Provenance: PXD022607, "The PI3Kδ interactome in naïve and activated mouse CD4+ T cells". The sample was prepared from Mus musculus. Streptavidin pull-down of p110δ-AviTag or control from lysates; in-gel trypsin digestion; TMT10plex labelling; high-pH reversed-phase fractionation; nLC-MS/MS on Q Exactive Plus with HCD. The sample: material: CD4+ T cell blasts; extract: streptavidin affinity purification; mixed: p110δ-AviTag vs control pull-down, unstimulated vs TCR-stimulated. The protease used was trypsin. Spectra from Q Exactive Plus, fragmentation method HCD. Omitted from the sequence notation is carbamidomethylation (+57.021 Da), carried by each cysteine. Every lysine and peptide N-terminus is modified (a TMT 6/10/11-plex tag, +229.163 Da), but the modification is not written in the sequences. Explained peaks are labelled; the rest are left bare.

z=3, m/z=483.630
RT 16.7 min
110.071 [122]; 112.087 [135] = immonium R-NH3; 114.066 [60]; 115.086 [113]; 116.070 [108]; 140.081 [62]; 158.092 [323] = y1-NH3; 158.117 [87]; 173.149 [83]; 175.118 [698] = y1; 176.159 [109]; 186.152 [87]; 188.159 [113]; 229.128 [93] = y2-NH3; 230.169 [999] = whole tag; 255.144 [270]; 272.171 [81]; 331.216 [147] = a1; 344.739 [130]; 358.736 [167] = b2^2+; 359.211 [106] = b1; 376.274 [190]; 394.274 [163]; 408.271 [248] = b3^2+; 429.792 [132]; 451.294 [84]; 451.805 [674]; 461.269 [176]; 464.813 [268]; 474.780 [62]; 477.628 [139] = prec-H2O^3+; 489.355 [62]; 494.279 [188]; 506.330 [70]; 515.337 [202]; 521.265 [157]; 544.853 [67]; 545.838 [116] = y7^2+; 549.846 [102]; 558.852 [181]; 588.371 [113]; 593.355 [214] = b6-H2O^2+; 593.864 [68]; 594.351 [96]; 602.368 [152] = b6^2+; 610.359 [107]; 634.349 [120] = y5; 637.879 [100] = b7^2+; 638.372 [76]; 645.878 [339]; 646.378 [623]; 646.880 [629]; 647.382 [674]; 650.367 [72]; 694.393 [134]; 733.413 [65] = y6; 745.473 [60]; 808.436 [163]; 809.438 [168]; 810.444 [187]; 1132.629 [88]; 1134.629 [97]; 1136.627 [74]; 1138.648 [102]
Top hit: Q(deam)KVRTMAR
How sure: 0.75
Other possibilities: none in contention
Measured neutral mass: 1447.868 Da